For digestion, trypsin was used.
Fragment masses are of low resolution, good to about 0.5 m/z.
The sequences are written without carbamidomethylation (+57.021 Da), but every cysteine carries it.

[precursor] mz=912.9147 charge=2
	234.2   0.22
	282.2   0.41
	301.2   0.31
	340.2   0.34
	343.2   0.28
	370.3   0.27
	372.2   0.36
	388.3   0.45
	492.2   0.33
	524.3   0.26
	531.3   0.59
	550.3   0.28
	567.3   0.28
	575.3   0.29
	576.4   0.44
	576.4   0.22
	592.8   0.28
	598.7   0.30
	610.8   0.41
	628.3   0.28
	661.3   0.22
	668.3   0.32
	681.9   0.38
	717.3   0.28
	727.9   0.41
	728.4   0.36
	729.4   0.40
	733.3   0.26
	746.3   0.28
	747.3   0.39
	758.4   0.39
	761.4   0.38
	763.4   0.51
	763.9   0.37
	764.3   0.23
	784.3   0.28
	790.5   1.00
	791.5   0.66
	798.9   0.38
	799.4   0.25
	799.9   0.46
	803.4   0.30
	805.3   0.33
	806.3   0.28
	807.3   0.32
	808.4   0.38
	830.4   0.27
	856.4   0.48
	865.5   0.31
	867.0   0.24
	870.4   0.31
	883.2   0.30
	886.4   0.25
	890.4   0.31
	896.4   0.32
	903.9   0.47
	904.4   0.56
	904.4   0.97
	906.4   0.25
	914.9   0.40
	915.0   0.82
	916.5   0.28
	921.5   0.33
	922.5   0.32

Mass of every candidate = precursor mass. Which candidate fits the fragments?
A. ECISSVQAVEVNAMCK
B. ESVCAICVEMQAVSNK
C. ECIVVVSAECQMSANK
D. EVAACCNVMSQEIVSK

D
Matched b and y ions by option: 2 for A, 2 for B, 1 for C and 10 for D.

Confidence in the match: 0.99
Matched peaks: 234.2 (y2+); 282.2 (b3-H2O+); 343.2 (a4+); 531.3 (b5+); 575.3 (y5+); 727.9 (y12++); 763.4 (y13++); 790.5 (y7+); 791.5 (y7+ 13C); 798.9 (y14++); 805.3 (b7+); 886.4 (b8-H2O+); 903.9 (parent-H2O++); 921.5 (y8+)